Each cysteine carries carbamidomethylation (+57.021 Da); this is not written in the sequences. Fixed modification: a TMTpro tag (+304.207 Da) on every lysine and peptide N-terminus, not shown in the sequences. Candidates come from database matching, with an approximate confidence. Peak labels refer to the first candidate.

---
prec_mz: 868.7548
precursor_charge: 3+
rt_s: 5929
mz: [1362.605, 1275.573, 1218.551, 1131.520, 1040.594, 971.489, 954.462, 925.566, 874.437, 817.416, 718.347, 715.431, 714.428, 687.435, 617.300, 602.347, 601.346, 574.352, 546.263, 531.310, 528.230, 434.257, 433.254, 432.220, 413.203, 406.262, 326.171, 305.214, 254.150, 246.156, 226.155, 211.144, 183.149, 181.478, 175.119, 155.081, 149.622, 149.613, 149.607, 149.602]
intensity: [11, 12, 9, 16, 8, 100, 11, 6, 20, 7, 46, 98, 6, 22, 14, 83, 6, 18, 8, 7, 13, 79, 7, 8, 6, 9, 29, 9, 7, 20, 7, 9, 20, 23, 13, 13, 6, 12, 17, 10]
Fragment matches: 175.119 y1, 246.156 y2, 432.220 y4, 546.263 y5, 617.300 y6, 718.347 y7, 817.416 y8, 874.437 y9, 971.489 y10, 1131.520 y11, 1218.551 y12, 1275.573 y13, 1362.605 y14, 434.257 b1, 531.310 b2, 602.347 b3, 715.431 b4, 925.566 b6, 1040.594 b7, 954.462 y10-NH3, 406.262 a1, 574.352 a3, 687.435 a4, 155.081 int(PG), 183.149 int(LP-CO), 211.144 int(LP), 254.150 int(PGV), 326.171 int(PLD), 413.203 int(PLDS), 528.230 int(PLDSD), 305.214 cleaved tag
Best hit: EPALPLDSDSGSCPGVTANGEAR [0.99]
PTMs: only the fixed ones | Calculated mass: 2603.2458 Da | Bond coverage: 19 of 22 | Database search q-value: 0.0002 | From protein: Rho guanine nucleotide exchange factor 2 (Arhgef2, Q60875) | Position in protein: 683-705 | Observed mass: 2603.243 Da | Order not shown by the fragments: P5-L6, S8-D9, G20-E21

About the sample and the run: The study covers Homo sapiens and Mus musculus. The sample: run type: fraction series; material: hippocampus; tmt channels: wild type and Crbn knockout mice (4 each); fraction: 10. Protease for the digest: trypsin. The instrument was Orbitrap Eclipse, and the fragmentation method was HCD.